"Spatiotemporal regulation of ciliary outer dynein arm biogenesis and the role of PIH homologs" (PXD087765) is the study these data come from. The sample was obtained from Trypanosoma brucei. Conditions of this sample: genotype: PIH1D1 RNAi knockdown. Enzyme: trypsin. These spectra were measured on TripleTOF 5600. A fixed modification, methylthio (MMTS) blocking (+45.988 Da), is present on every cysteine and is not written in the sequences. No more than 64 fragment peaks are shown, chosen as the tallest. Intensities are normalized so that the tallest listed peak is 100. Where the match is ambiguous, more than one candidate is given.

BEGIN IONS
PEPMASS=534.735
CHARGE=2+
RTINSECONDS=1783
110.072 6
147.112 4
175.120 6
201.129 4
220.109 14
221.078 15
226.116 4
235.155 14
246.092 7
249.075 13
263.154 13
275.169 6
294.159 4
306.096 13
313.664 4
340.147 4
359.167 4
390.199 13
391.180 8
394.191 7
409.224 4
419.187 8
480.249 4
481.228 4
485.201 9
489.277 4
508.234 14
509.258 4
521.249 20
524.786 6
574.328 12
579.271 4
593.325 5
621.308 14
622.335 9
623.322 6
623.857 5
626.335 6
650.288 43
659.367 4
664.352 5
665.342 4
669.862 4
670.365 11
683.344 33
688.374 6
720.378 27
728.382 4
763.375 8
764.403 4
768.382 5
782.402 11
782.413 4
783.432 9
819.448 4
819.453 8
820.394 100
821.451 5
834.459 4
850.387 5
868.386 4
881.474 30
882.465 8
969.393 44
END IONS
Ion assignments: 175.120 y1; 221.078 a2; 249.075 b2; 306.096 b3; 390.199 y3; 391.180 a4; 419.187 b4; 485.201 y8++; 521.249 y4; 650.288 y5; 763.375 y6; 820.394 y7; 969.393 y8
Peptide call: VCGLEMSQR
Certainty: near certain
Modified residues: only the fixed ones
Calculated mass: 1067.4562 Da
Share of listed intensity explained: 43%
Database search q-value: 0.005
Residues the ladder does not order: S7-Q8